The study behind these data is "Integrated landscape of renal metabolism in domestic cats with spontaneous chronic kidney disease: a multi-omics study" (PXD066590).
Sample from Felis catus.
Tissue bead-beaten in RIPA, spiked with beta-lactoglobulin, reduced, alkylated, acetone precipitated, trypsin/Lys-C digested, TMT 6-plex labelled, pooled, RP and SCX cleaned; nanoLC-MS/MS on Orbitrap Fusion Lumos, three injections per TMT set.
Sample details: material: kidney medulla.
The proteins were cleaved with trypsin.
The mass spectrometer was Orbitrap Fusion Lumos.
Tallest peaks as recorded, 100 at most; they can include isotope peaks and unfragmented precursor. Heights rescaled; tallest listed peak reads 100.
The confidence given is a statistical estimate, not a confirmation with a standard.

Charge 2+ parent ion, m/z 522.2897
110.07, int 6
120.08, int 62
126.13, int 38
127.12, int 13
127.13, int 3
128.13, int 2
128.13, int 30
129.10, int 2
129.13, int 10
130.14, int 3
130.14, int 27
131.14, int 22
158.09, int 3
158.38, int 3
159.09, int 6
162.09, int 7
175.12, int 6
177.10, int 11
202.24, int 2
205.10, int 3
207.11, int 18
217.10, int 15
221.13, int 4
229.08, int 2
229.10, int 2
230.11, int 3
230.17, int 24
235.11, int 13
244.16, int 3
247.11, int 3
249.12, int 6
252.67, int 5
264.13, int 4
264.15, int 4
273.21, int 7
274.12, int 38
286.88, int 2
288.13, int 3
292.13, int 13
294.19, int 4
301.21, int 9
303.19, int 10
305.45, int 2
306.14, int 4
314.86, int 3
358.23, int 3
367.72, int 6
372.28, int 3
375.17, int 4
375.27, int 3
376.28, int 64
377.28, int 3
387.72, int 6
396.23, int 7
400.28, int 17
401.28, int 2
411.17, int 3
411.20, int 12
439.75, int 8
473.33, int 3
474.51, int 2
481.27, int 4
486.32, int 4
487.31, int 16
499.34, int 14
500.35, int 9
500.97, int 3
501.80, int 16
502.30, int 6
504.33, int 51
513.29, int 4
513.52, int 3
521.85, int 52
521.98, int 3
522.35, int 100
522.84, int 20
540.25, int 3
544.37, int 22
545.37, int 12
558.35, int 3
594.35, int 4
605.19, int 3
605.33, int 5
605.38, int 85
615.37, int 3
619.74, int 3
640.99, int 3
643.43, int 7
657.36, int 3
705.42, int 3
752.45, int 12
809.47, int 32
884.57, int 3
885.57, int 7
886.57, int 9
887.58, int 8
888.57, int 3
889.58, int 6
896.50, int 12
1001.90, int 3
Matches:
#1 FSGFTQK[TMT6plex] (firm, 99%)
PTMs: a TMT 6/10/11-plex tag on K7
Chemical formula: C46[13C]4H75N10[15N]O13
Calculated mass: 1042.5650 Da
Intensity explained: 58%
From protein: Cytochrome c oxidase subunit 7A2 like (COX7A2L, A0ABI7Z4C6)
Residues whose order the peaks leave open: none
Fragment annotation:
120.08	Imm-F
126.13	reporter ion
127.12	reporter ion
127.13	reporter ion
128.13	reporter ion
128.13	reporter ion
129.13	reporter ion
130.14	reporter ion
130.14	reporter ion
131.14	reporter ion
177.10	internal-GF-CO
205.10	internal-GF
207.11	a(2)
217.10	b(2)-H2O
221.13	internal-FT-CO
230.11	internal-TQ
230.17	cleaved tag
235.11	b(2)
249.12	internal-FT
264.13	a(3)
274.12	b(3)-H2O
288.13	internal-GFT-H2O
292.13	b(3)
306.14	internal-GFT
367.72	y(4)-H2O^2
376.28	y(1)
377.28	y(1) M+1
396.23	y(5)-H2O^2
439.75	y(6)-H2O^2
486.32	y(2)-H2O
487.31	y(2)-NH3
504.33	y(2)
513.29	p-H2O^2
540.25	b(5)
605.38	y(3)
752.45	y(4)
809.47	y(5)
896.50	y(6)